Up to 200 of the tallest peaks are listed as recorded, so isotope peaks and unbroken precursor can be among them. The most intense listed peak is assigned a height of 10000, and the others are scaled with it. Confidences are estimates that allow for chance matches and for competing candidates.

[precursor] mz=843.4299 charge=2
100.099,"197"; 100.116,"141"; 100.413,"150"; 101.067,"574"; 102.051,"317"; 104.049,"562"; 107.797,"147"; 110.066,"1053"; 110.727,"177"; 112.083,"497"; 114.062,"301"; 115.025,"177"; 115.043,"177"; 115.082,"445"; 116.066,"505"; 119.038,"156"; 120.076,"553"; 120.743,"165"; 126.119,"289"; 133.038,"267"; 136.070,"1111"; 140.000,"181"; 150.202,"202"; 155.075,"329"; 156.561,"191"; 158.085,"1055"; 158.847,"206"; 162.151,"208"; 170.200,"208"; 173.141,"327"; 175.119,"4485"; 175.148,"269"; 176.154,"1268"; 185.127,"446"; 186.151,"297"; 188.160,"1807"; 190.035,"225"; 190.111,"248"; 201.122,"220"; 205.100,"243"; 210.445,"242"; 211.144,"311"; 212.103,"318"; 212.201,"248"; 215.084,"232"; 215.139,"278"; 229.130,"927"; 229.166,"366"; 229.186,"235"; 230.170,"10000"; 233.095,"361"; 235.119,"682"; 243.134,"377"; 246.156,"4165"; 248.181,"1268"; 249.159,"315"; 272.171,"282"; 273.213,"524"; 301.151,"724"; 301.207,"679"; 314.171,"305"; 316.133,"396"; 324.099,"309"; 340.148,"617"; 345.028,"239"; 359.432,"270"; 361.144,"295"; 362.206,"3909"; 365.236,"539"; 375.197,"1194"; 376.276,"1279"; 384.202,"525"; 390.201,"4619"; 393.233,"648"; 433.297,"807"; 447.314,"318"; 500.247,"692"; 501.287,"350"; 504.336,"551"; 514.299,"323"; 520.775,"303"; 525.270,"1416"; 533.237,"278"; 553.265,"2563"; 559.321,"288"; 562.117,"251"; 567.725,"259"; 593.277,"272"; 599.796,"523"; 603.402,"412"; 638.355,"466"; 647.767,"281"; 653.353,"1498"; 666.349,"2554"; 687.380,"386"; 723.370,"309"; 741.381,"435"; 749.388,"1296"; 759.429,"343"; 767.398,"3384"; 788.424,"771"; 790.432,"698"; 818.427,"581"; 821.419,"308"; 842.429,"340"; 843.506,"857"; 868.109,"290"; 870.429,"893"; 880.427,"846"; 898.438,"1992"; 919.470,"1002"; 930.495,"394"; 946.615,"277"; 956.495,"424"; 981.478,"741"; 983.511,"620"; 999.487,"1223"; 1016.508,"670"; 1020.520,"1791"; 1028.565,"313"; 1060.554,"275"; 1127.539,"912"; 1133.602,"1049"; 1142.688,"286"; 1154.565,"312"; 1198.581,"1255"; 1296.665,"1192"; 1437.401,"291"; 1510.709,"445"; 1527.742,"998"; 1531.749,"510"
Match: (tmt)-C(cam)YLTMTQALEAR [near certain]
Modifications: a TMT 6/10/11-plex tag on the N-terminus and carbamidomethylation on C1; Chemical formula: C69[13C]4H121N18[15N]O22S2; Mass error: -1.6 ppm; Backbone bonds with an ion: 11 of 11; Species: Homo sapiens; Observed mass: 1684.845 Da; Order not fixed by the main ion series: none
Peak identities:
reporter ion 126.119
y1 175.119
int AL 185.127
int TM-CO 205.100
int TM-H2O 215.084
int LT 215.139
y2-NH3 229.130
tag ion 230.170
int TM 233.095
int LE 243.134
y2 246.156
int TQA 301.151
int ALE 314.171
a1 362.206
y3 375.197
b1 390.201
a2 525.270
b2 553.265
y5 559.321
a3 638.355
b3 666.349
y6 687.380
b4-H2O 749.388
b4 767.398
y7 788.424
b5-H2O 880.427
b5 898.438
y8 919.470
b6-H2O 981.478
b6 999.487
y9 1020.520
b7 1127.539
y10 1133.602
b8 1198.581
y11 1296.665

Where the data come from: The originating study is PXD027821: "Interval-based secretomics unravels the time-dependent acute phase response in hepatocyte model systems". This one is from Homo sapiens. Conditions of this sample: material: secretome (cell culture supernatant). The proteins were cleaved with trypsin. The instrument in this experiment was Q Exactive.